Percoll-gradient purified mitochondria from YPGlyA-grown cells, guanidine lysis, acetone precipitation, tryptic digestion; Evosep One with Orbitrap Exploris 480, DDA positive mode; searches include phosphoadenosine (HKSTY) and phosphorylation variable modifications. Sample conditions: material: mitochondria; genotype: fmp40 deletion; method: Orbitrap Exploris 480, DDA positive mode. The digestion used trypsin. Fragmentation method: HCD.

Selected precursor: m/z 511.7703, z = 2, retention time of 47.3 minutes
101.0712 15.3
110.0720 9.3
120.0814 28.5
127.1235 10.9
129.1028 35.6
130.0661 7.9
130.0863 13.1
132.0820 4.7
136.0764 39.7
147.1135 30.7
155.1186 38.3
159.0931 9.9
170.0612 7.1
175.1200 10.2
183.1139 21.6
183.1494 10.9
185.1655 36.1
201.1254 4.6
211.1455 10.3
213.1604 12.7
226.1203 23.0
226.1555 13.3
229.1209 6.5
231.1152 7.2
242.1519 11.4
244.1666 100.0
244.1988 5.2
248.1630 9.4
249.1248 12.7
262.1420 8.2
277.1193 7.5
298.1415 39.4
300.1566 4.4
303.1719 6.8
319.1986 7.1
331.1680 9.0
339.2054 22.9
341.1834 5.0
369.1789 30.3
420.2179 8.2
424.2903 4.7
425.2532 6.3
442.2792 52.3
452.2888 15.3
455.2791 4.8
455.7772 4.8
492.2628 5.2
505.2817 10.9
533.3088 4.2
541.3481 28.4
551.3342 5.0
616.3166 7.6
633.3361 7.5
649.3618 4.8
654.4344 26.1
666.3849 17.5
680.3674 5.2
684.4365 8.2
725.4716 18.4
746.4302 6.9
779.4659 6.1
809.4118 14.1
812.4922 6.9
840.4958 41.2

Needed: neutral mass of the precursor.
The neutral mass is 1021.526 Da, from (m/z − 1.00728) × 2.

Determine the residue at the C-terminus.
Lysine (K)

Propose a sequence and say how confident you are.
1. EFIQWATK [99%]

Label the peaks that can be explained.
147.11  y1
248.16  y2
319.20  y3
505.28  y4
633.34  y5
746.43  y6
277.12  b2
129.10  y1-H2O
130.09  y1-NH3
616.32  y5-NH3
249.12  a2
101.07  Imm-Q
120.08  Imm-F
159.09  Imm-W
Probably mixed in: LPQILVDPK [z=2] - b2 211.15, y2 244.17, b3 339.21, b4 452.29, y6 684.44, b7 779.47, y7 812.49